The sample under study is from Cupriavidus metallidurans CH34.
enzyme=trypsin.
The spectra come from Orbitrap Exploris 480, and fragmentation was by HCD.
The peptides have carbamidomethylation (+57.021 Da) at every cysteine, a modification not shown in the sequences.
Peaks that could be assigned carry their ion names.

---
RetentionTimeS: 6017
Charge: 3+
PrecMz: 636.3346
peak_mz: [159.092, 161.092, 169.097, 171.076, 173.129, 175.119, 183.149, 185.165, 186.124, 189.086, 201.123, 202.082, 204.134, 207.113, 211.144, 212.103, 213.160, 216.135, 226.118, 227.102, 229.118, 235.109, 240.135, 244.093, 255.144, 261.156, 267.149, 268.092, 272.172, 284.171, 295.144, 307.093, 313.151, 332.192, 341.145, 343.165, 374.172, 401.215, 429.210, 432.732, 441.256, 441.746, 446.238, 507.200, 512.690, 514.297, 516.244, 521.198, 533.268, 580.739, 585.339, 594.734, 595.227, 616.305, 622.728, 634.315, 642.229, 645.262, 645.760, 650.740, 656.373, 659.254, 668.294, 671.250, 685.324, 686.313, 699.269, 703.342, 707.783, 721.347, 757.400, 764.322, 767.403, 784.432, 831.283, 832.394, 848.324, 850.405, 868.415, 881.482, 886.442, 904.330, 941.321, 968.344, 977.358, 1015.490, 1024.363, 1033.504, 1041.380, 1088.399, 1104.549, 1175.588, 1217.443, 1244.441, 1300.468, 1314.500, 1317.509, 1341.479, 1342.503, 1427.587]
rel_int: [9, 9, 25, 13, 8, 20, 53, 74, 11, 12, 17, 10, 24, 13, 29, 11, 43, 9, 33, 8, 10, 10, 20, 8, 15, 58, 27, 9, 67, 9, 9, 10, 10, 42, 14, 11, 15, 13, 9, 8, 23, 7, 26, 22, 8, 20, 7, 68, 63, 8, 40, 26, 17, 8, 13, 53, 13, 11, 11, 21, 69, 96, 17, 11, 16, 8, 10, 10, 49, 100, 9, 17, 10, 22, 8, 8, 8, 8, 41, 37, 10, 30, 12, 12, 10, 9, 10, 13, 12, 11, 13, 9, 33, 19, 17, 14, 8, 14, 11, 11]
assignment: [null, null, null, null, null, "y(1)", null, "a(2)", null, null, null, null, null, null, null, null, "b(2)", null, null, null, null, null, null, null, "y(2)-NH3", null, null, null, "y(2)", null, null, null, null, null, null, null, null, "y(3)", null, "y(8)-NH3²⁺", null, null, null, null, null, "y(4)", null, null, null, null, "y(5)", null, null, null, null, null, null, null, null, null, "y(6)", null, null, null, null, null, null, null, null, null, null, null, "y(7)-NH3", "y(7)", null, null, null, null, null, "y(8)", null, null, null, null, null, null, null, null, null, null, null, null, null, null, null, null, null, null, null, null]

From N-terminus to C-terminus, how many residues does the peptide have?
A total of 17 residues.

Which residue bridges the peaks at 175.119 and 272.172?
The distance between the peaks is 97.053, which fits the residue mass of proline (P), 97.053.

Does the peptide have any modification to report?
Modifications to report: none.

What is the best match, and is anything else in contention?
1. LVLDINEDNPQAALEPR 99%

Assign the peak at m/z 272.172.
Assignment for m/z 272.172: y(2), i.e. the last 2 residues (PR), charge 1+.